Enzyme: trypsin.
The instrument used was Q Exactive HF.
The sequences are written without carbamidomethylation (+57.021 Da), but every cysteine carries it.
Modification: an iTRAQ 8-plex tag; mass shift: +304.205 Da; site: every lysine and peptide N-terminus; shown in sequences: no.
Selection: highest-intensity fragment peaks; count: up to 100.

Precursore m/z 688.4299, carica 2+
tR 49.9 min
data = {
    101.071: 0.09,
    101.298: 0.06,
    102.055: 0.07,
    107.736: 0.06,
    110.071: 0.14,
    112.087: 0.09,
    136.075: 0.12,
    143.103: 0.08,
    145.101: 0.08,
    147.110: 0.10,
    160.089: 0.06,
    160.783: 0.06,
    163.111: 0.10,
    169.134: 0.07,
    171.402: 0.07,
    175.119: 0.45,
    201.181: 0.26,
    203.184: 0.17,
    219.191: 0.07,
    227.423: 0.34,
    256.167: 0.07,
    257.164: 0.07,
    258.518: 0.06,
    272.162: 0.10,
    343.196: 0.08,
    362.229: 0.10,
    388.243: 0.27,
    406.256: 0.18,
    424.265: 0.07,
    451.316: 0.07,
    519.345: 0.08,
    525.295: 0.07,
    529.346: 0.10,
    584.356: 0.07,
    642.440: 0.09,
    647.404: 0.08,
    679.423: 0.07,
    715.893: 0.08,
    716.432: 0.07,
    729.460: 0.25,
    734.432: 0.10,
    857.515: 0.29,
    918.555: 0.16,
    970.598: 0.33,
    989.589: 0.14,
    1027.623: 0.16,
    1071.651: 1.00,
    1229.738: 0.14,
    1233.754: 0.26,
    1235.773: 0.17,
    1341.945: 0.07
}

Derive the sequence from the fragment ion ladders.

Precursor at m/z 688.4299 and 2+, hence neutral mass 1374.845 Da.

Reading the y ions from the C-terminus, with water plus a proton (19.018) as the start:
y1 175.119: +156.101 = R
y(n) 529.346: +354.227 = residues left unassigned
y(n) 642.440: +113.094 = L/I
y(n) 729.460: +87.020 = S
y(n) 857.515: +128.055 = Q
y(n) 970.598: +113.083 = L/I
Last y ion to MH+: 405.25 = T with the terminal +304.21

The b-ion series, read from the N-terminus, with a start of 1.007 (one proton):
b1 406.256: +405.249 = T with the terminal +304.21
b2 519.345: +113.089 = L/I
b3 647.404: +128.059 = Q
b4 734.432: +87.028 = S
b6 918.555: +184.123 = a gap consistent with A + L/I
b7 989.589: +71.034 = A
(MH+ - H2O) less the final b ion: 368.25 = residues left unassigned

Joining the ladders at b 918.555 and y 529.346: 71.04 = A
Joining the ladders at b 989.589 and y 175.119: 212.15 = a gap consistent with L/I + V

Partial sequence: TLQSLAA<212.15>R. Mass does not tell L from I, so L stands for either.

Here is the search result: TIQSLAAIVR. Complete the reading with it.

IV accounts for the 212.15 gap (calc. 212.152).
Total: 1374.850 Da calculated, 1374.845 Da from the precursor.

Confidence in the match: 99%
Fragment matches: 175.119 [y1+] | 529.346 [y5+] | 642.440 [y6+] | 729.460 [y7+] | 857.515 [y8+] | 970.598 [y9+] | 406.256 [b1+] | 519.345 [b2+] | 647.404 [b3+] | 734.432 [b4+] | 918.555 [b6+] | 989.589 [b7+] | 257.164 [y2-NH3+] | 716.432 [b4-H2O+] | 679.423 [p-H2O++] | 256.167 [internal-LAA] | 272.162 [internal-SLA] | 343.196 [internal-SLAA] | 101.071 [Q immonium] | 112.087 [R-NH3 immonium]